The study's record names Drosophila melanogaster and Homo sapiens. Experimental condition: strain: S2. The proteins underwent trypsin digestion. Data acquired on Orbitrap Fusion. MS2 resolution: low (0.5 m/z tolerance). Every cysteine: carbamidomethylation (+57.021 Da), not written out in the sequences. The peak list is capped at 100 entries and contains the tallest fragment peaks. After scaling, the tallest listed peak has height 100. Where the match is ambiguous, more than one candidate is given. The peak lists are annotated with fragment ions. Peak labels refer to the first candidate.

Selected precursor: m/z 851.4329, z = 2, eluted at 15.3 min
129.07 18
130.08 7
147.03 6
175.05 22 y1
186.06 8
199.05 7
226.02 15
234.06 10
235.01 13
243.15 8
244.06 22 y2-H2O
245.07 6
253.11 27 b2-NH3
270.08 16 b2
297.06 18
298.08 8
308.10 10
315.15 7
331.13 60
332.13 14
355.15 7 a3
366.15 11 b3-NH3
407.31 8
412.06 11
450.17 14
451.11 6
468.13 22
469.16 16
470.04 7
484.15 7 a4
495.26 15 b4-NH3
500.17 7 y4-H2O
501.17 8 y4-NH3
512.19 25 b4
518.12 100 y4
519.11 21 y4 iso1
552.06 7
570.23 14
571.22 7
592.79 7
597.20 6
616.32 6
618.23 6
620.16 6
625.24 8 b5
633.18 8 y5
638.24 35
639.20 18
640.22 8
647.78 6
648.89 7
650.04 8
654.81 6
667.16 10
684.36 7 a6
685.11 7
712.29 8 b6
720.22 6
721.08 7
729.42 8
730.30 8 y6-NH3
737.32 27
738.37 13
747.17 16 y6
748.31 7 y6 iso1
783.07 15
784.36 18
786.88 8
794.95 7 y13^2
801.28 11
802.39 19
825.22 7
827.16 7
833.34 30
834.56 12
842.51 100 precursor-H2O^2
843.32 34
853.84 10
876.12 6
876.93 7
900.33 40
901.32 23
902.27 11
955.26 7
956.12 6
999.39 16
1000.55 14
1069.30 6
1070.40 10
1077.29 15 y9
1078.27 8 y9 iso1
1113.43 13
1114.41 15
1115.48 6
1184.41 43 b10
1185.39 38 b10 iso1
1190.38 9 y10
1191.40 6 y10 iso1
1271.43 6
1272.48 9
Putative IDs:
1) IRIELSNENDQQSR (secure)
Formula: C68H116N24O27; Monoisotopic mass: 1700.8442 Da; Precursor error: +4.2 ppm; Share of listed intensity explained: 39%; Bonds covered: 9 of 13; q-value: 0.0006; From protein: Eukaryotic initiation factor 4B (eIF4B, Q7PLL3); Observed mass: 1700.851 Da; Order taken from the database: I3-E4, N7-E8, Q11-S13